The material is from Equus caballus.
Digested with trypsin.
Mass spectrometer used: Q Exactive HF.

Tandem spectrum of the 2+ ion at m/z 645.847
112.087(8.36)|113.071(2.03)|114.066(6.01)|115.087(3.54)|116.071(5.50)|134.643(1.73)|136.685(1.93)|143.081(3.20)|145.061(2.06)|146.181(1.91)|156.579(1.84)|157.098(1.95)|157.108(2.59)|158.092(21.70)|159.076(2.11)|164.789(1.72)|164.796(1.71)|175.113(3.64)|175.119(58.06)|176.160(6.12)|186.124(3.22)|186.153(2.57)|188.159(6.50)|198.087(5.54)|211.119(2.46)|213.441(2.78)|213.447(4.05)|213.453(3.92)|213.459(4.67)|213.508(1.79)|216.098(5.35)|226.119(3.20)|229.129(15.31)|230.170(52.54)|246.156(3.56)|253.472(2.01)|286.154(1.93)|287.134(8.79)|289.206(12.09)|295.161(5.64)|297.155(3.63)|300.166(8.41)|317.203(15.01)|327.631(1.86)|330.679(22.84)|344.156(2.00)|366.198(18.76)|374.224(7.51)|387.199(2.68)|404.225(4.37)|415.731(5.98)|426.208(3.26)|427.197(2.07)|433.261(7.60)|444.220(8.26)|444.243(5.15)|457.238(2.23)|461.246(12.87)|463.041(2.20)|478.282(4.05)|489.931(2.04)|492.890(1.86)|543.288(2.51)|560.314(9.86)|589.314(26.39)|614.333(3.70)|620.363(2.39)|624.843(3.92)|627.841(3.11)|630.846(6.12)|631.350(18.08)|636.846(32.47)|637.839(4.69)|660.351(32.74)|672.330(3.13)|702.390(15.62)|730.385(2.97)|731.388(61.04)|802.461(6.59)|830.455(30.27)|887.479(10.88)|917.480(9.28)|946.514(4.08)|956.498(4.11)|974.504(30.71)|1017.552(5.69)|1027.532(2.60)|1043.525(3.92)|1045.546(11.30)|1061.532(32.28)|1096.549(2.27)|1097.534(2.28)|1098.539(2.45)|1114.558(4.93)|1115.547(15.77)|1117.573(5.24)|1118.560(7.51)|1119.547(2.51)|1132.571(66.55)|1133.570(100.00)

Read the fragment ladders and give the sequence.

For the precursor at m/z 645.847 in charge state 2+, the neutral mass is 1289.679 Da.

We read the y series from the C-terminus, starting from water plus a proton (19.018):
y1 175.119: +156.101 = R
y2 246.156: +71.037 = A
y4 404.225: +158.069 = perhaps A + S, or G + T (order unknown)
y5 461.246: +57.021 = G
y6 560.314: +99.068 = V
y7 631.350: +71.036 = A
y8 702.390: +71.040 = A
y10 917.480: +215.090 = perhaps N + T, or Q + S (order unknown)
Delta (MH+ - last y): 373.21 = perhaps G + S, after taking off the terminal +229.16 (order unknown)

Reading from the N-terminal end, the b series starts at a proton (1.007):
b1 317.203: +316.196 = S with the terminal +229.16
b2 374.224: +57.021 = G
b4 589.314: +215.090 = perhaps N + T, or Q + S (order unknown)
b5 660.351: +71.037 = A
b6 731.388: +71.037 = A
b7 830.455: +99.067 = V
b8 887.479: +57.024 = G
b9 974.504: +87.025 = S
b10 1045.546: +71.042 = A
From the final b ion to the whole peptide (MH+ minus water): 227.13 = perhaps A + R, or L/I + N, or Q + V (order unknown)

From these steps alone: [TMT6plex]-SG<215.090>AAVGSAAR.

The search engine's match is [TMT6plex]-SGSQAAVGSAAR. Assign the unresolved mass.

SQ accounts for the 215.090 gap (calc. 215.091).
Calculated mass 1289.689 Da; observed 1289.679 Da.

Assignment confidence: 0.99
Peak annotations:
- imm. R-NH3, 112.087
- int(AA-CO), 115.087
- int(AA), 143.081
- int(GS), 145.061
- int(VG), 157.098
- y1-H2O, 157.108
- y1-NH3, 158.092
- int(SA), 159.076
- y1, 175.119
- int(SQ-H2O), 198.087
- int(SQ), 216.098
- y2-NH3, 229.129
- intact tag, 230.170
- y2, 246.156
- int(SQA), 287.134
- a1, 289.206
- y3-NH3, 300.166
- b1, 317.203
- int(GSQA), 344.156
- b2, 374.224
- y4-NH3, 387.199
- y4, 404.225
- y9(2+), 415.731
- a3, 433.261
- y5-NH3, 444.220
- y5, 461.246
- y6-NH3, 543.288
- y6, 560.314
- b4, 589.314
- y7, 631.350
- precursor-H2O(2+), 636.846
- b5, 660.351
- y8, 702.390
- b6, 731.388
- a7, 802.461
- b7, 830.455
- b8, 887.479
- y10, 917.480
- a9, 946.514
- b9-H2O, 956.498
- b9, 974.504
- a10, 1017.552
- b10-H2O, 1027.532
- b10, 1045.546